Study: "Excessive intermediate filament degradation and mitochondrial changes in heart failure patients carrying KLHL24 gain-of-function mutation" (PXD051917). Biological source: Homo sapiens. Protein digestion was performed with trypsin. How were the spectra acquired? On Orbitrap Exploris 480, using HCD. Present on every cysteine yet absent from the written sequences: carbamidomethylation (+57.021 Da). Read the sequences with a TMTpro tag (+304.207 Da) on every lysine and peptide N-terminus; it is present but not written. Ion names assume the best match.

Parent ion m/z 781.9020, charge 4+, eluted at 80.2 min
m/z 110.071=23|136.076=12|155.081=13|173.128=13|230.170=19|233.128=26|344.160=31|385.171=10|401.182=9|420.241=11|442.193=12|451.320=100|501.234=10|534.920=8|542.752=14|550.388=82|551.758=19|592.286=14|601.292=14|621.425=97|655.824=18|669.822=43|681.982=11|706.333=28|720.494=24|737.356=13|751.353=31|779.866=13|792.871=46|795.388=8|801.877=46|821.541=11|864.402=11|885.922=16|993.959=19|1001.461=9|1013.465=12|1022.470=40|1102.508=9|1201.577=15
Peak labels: imm. H = 110.071, imm. Y = 136.076, int(GP) = 155.081, int(PATD) = 385.171, b1 = 420.241, int(PATDG) = 442.193, y1 = 451.320, b7++ = 501.234, b12+++ = 534.920, b8-H2O++ = 542.752, y2 = 550.388, b8++ = 551.758, b9-H2O++ = 592.286, b9++ = 601.292, y3 = 621.425, b10++ = 669.822, b17+++ = 681.982, b4 = 706.333, y4 = 720.494, b11++ = 751.353, b12-H2O++ = 792.871, b12++ = 801.877, y5 = 821.541, b6 = 864.402, b14++ = 885.922, b16++ = 993.959, b7 = 1001.461, b17-H2O++ = 1013.465, b17++ = 1022.470, b8 = 1102.508, b9 = 1201.577
Best hit: DNGDGTHTVHYTPATDGPYTVAVK
Conf.: firm
Competing matches: none
Mods: only the fixed ones; Formula: C125[13C]14H212N32[15N]4O45; Monoisotopic mass: 3123.5758 Da; Error: +1.0 ppm; Explained intensity: 84%; Bond coverage: 17 of 23; From protein: Filamin-C (FLNC, Q14315); Precursor neutral mass: 3123.579 Da; Order taken from the database: N2-D4, G5-T6, P13-A14, T15-D16, P18-Y19